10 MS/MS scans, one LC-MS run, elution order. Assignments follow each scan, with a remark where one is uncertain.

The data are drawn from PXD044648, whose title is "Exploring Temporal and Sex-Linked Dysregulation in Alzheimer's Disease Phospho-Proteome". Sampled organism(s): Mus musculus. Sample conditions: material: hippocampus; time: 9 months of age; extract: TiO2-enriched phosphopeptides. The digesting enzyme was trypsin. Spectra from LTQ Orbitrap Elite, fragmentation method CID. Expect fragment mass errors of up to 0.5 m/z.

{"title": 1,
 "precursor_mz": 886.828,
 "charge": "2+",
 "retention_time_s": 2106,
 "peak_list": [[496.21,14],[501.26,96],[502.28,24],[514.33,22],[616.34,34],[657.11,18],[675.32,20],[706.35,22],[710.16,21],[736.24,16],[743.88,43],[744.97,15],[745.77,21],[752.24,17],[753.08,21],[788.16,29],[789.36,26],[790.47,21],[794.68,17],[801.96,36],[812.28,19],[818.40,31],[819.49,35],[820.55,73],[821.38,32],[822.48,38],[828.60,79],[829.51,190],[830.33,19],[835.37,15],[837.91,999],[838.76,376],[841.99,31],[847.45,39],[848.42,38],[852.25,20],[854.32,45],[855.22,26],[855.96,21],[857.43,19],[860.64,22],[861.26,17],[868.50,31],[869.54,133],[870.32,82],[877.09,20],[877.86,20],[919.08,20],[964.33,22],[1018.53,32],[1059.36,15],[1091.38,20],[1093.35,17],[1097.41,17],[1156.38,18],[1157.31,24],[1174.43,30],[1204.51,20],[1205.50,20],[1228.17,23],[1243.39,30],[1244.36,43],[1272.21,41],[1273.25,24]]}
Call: GNDS[Phospho]DGEAESDDPEKK (85%)
Mods: phosphorylation on S4 | Molecular formula: C65H102N19O37P | Monoisotopic mass: 1771.6422 Da | Intensity explained: 40% | Protein match: Vacuolar protein sorting-associated protein 4B (Vps4b, P46467)
Peak assignments: p-H3PO4++ at 837.91, y4 at 501.26, y5 at 616.34, y9 at 1018.53, y7 at 818.40, b12-H3PO4 at 1174.43, y4 M+1 at 502.28, b11 at 1157.31, y11 at 1204.51, y11 M+1 at 1205.50, b9-H3PO4 at 857.43, b7-H3PO4 at 657.11, b11-H3PO4 at 1059.36

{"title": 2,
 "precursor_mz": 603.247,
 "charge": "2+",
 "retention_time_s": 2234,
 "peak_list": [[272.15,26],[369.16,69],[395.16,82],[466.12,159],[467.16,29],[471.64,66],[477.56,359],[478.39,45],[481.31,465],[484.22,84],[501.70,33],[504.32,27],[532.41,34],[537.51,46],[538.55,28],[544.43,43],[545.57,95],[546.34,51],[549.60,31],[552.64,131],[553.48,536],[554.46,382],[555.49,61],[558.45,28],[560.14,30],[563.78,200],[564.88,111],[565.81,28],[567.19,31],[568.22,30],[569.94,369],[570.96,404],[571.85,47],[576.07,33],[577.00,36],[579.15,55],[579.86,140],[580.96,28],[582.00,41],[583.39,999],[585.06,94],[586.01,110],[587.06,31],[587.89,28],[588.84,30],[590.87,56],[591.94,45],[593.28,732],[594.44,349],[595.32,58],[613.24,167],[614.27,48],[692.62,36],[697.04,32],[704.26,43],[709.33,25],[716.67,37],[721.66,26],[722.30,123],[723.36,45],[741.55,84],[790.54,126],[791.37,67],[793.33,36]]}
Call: EDPAAEPGS[Phospho]PR (99%)
Mods: phosphorylation on S9 | Molecular formula: C46H73N14O22P | Monoisotopic mass: 1204.4761 Da | Intensity explained: 26% | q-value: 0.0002 | Protein match: ubiquitinyl hydrolase 1 (Usp35, M0QWN7)
Peak assignments: y5 at 593.28, y9++ at 481.31, b6 at 613.24, b5-H2O at 466.12, y6 at 722.30, b5 at 484.22, b4-H2O at 395.16, b6 M+1 at 614.27, y6 M+1 at 723.36, y6-H2O at 704.26, y7 at 793.33, b5-H2O M+1 at 467.16, y2 at 272.15

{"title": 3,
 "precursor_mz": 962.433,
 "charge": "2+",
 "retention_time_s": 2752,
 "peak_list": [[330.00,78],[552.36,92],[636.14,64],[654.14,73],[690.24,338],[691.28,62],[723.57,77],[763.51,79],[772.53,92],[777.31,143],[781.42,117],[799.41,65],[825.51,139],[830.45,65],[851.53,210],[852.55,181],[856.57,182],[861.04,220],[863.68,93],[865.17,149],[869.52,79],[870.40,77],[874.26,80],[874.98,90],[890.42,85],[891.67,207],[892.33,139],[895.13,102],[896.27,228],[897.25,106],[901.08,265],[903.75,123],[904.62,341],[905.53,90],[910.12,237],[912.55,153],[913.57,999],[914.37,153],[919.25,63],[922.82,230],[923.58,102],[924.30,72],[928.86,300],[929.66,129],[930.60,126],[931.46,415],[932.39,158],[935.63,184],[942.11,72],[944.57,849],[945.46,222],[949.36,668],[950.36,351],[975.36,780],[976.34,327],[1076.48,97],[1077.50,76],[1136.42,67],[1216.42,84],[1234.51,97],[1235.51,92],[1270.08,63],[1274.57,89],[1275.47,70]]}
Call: KPASVS[Phospho]PTTPTSPTEGEAS (75%); or KPAS[Phospho]VSPTTPTSPTEGEAS (15%)
Too few site-determining ions to place the modification firmly.
Protein match: Cytoplasmic dynein 1 light intermediate chain 1 (Dync1li1, Q8R1Q8)
Peak assignments under the best match: p-H3PO4++ at 913.57, y10 at 975.36, b9 at 949.36, b9-H2O at 931.46, b9 M+1 at 950.36, y7 at 690.24, y10 M+1 at 976.34, b18-H3PO4++ at 861.04, b9-H3PO4 at 851.53, y8 at 777.31, b17-H3PO4++ at 825.51, b15++ at 781.42, b12 at 1234.51, y11 at 1076.48, b12 M+1 at 1235.51, b6-H3PO4 at 552.36, y13 at 1274.57, b12-H2O at 1216.42, y11 M+1 at 1077.50, y13 M+1 at 1275.47, b12-H3PO4 at 1136.42, b8-H2O at 830.45, y7 M+1 at 691.28

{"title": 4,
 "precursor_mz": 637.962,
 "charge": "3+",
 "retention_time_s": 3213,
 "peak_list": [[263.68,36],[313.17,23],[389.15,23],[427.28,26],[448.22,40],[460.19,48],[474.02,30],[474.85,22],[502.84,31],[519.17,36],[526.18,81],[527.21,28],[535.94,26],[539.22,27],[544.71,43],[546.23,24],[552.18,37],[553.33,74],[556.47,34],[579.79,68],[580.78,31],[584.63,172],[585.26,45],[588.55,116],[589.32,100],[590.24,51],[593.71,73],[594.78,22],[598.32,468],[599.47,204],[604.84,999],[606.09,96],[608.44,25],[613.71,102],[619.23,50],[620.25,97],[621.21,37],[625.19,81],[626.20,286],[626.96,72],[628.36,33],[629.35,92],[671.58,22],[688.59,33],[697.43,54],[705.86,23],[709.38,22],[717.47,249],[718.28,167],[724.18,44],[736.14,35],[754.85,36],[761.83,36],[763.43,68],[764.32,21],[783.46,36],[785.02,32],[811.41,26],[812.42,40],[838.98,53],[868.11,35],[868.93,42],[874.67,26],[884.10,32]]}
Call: TGS[Phospho]PLTVATGNDQAATEAK (80%); or T[Phospho]GSPLTVATGNDQAATEAK (15%)
Too few site-determining ions to place the modification firmly.
Protein match: SH3-containing GRB2-like protein 3-interacting protein 1 (Sgip1, Q8VD37)
Peak assignments under the best match: p-H3PO4+++ at 604.84, y12++ or b12-H2O++ at 588.55, y13-H2O++ at 629.35, y4 at 448.22, b6-H3PO4 at 539.22, b8-H3PO4 at 709.38

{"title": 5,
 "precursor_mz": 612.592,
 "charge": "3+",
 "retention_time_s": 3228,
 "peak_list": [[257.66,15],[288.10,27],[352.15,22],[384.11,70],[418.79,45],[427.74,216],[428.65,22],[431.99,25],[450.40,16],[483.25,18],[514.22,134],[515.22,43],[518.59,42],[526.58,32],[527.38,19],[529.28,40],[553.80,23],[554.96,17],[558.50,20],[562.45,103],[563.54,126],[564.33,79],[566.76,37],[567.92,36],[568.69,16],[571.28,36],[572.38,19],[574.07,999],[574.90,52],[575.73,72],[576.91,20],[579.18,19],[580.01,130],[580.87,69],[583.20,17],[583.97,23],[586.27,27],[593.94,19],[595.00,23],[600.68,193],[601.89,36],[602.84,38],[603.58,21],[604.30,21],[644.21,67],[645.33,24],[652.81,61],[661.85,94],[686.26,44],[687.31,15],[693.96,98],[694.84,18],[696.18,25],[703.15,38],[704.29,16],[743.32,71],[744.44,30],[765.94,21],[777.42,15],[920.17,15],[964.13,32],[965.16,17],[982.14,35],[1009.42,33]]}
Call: S[Phospho]PSPPPDGS[Phospho]PAATPEIR (40%); or SPS[Phospho]PPPDGS[Phospho]PAATPEIR (35%); or S[Phospho]PS[Phospho]PPPDGSPAATPEIR (15%)
Too few site-determining ions to place the modification firmly.
Protein match: Myc box-dependent-interacting protein 1 (Bin1, O08539)
Peak assignments under the best match: y8++ at 427.74, y4 at 514.22, p-H3PO4+++ at 580.01, b12-H3PO4++ at 562.45, y14-H3PO4++ at 693.96, b13++ at 661.85, b11++ at 575.73, y6 at 686.26, y4 M+1 at 515.22, y2 at 288.10, b3 at 352.15, y6 M+1 at 687.31

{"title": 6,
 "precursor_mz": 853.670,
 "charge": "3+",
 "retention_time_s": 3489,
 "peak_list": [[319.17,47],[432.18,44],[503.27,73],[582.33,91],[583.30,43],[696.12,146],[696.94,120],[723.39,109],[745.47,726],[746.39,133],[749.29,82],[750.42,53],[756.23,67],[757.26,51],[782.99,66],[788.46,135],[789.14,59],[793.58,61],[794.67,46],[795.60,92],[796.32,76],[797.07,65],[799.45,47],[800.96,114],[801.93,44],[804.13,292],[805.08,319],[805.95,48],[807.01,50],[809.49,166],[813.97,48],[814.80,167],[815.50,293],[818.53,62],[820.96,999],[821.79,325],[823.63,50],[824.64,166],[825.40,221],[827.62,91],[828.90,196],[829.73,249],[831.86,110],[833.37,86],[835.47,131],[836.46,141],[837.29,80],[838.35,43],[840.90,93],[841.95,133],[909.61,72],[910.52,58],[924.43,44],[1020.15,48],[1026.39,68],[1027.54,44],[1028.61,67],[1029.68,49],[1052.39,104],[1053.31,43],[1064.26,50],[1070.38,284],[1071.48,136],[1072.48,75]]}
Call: SRSES[Phospho]DLSQPES[Phospho]DEEGYALSGR (40%); or SRS[Phospho]ESDLSQPES[Phospho]DEEGYALSGR (35%); or S[Phospho]RSESDLSQPES[Phospho]DEEGYALSGR (15%)
Too few site-determining ions to place the modification firmly.
Protein match: HECT-type E3 ubiquitin transferase (Herc1, E9PZP8)
Peak assignments under the best match: p-H3PO4+++ at 820.96, y13++ at 745.47, b14-H3PO4++ at 805.08, y15-H3PO4++ at 804.13, b9 at 1070.38, y14++ at 809.49, b9 M+1 at 1071.48, y8-NH3 at 835.47, y7 at 723.39, b9-H2O at 1052.39, y5 at 503.27, y3 at 319.17, b8-H2O at 924.43

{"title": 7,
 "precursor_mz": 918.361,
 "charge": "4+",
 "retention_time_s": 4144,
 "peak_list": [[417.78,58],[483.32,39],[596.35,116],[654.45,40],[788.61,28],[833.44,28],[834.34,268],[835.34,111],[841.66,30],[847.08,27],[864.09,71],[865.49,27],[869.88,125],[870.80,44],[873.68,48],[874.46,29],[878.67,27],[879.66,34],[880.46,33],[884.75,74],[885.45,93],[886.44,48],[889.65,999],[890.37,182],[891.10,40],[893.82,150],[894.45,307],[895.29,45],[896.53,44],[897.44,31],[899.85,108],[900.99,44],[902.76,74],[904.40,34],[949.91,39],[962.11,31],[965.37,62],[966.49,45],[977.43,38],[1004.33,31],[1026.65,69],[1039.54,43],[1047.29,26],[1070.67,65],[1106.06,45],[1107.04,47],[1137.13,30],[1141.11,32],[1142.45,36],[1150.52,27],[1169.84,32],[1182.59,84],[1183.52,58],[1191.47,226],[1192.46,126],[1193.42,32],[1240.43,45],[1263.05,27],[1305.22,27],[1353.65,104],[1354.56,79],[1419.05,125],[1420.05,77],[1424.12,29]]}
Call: GPSSQEDESGGLEDS[Phospho]PDRGAC[Carbamidomethyl]ST[Phospho]PEMPQFESVK (30%); or GPSSQEDESGGLEDS[Phospho]PDRGAC[Carbamidomethyl]S[Phospho]TPEMPQFESVK (20%); or GPSS[Phospho]QEDESGGLEDSPDRGAC[Carbamidomethyl]ST[Phospho]PEMPQFESVK (5%); or GPS[Phospho]SQEDESGGLEDSPDRGAC[Carbamidomethyl]ST[Phospho]PEMPQFESVK (5%)
Too few site-determining ions to place the modification firmly.
Peak assignments under the best match: y7 at 834.34, y10 at 1191.47, y10 M+1 at 1192.46, b26++ at 1419.05, y10++ at 596.35, y23+++ at 899.85, b25++ at 1353.65, y8 at 965.37, y8 M+1 at 966.49, b20-H3PO4++ at 977.43

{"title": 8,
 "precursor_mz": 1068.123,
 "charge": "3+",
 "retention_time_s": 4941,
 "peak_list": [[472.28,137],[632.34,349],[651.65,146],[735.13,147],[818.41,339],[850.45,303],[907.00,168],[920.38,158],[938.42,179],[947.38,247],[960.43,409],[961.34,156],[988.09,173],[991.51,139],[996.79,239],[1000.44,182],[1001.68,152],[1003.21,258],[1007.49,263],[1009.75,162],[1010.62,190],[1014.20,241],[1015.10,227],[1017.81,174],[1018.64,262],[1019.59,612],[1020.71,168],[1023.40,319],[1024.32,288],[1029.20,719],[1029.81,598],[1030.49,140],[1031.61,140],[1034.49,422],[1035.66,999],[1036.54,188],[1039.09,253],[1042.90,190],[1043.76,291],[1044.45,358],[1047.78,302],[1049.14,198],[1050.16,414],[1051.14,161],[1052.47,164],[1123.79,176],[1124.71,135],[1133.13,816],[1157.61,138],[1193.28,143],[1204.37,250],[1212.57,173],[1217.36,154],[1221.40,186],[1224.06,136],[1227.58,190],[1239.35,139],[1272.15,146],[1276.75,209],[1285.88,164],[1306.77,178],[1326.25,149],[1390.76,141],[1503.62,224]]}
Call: ISSESFSSLSSDYLETS[Phospho]PEEEGEC[Carbamidomethyl]PLSR (70%); or ISSESFSSLSSDYLET[Phospho]SPEEEGEC[Carbamidomethyl]PLSR (20%)
Too few site-determining ions to place the modification firmly.
Protein match: Guanylate cyclase soluble subunit alpha-2 (Gucy1a2, F8VQK3)
Peak assignments under the best match: p-H3PO4+++ at 1035.66, y19++ at 1133.13, y5 at 632.34, y7 at 818.41, y14++ at 850.45, b10-H2O at 1007.49, y8 at 947.38, b14 at 1503.62, y22++ at 1276.75, b12 at 1227.58, b22++ at 1221.40, b9 at 938.42, b22-H2O++ at 1212.57, y15++ at 907.00, b9-H2O at 920.38, b21++ at 1193.28, b13 at 1390.76, y4 at 472.28

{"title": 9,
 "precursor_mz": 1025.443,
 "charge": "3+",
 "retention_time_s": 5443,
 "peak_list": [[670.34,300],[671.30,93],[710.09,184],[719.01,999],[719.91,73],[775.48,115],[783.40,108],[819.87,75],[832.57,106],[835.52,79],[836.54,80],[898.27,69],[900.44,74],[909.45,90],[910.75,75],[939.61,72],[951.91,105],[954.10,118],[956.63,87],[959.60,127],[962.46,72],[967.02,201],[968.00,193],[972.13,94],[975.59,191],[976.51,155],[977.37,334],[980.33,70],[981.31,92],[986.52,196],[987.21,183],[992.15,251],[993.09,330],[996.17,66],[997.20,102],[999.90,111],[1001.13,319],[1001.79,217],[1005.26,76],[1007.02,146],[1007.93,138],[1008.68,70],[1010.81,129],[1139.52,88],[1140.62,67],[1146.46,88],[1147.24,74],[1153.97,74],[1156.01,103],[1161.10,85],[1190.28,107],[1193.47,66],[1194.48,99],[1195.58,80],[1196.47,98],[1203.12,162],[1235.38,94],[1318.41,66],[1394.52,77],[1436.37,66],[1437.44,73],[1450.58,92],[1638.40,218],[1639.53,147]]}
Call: C[Carbamidomethyl]YDS[Phospho]PPSS[Phospho]PEMNIPSLNNQLPVDAIR (55%); or C[Carbamidomethyl]YDS[Phospho]PPS[Phospho]SPEMNIPSLNNQLPVDAIR (20%); or C[Carbamidomethyl]YDSPPS[Phospho]S[Phospho]PEMNIPSLNNQLPVDAIR (10%)
Too few site-determining ions to place the modification firmly.
Protein match: Protein PALS2 (Pals2, Q9JLB0)
Peak assignments under the best match: y13++ at 719.01, p-H3PO4+++ at 993.09, y6 at 670.34, b13 at 1638.40, b20++ at 1203.12, b13 M+1 at 1639.53, y18++ at 1010.81, y14++ at 775.48, y7 at 783.40, y15++ at 832.57, y22++ at 1235.38, y6 M+1 at 671.30, b25++ at 1450.58, b19++ at 1146.46, y10 at 1139.52, b20-H3PO4++ at 1153.97, y17++ at 962.46, y16++ at 898.27, y10 M+1 at 1140.62, y23++ at 1318.41

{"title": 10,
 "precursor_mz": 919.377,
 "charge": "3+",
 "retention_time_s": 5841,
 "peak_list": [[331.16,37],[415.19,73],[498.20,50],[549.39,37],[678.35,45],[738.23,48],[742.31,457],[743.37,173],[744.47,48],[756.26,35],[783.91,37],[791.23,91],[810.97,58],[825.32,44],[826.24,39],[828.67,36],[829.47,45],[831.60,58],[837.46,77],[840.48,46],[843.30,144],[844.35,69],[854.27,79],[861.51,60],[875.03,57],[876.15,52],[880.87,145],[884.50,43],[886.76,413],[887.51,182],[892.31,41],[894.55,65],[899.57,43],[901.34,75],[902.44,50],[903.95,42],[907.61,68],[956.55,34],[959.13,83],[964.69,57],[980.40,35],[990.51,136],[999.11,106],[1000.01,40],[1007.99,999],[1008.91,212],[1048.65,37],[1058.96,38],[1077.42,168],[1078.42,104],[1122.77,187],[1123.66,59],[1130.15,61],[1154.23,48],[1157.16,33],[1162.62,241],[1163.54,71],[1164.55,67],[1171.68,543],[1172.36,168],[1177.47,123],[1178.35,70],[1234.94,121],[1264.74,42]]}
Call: DLWPMVSPEDTQS[Phospho]LSFSEES[Phospho]PSK (45%); or DLWPMVSPEDT[Phospho]QSLSFSEES[Phospho]PSK (25%); or DLWPMVS[Phospho]PEDTQSLSFSEES[Phospho]PSK (25%)
Too few site-determining ions to place the modification firmly.
Protein match: Microtubule-associated protein 1A (Map1a, Q9QYR6)
Peak assignments under the best match: y17++ at 1007.99, y20++ at 1171.68, b6 at 742.31, p-H3PO4+++ at 886.76, y20-H2O++ at 1162.62, y20-H3PO4++ or y19++ at 1122.77, y9 at 1077.42, y7 at 843.30, y8 at 990.51, y17-H2O++ at 999.11, y9 M+1 at 1078.42, b14-H3PO4++ at 791.23, y17-H3PO4++ at 959.13, b3 at 415.19, y7 M+1 at 844.35, b19++ at 1130.15, y4 at 498.20, y6-H2O at 738.23, b14++ at 840.48, b7 at 829.47, y7-H2O at 825.32, y21++ at 1264.74, y8-H3PO4 at 892.31, b13++ at 783.91, y3 at 331.16, y6 at 756.26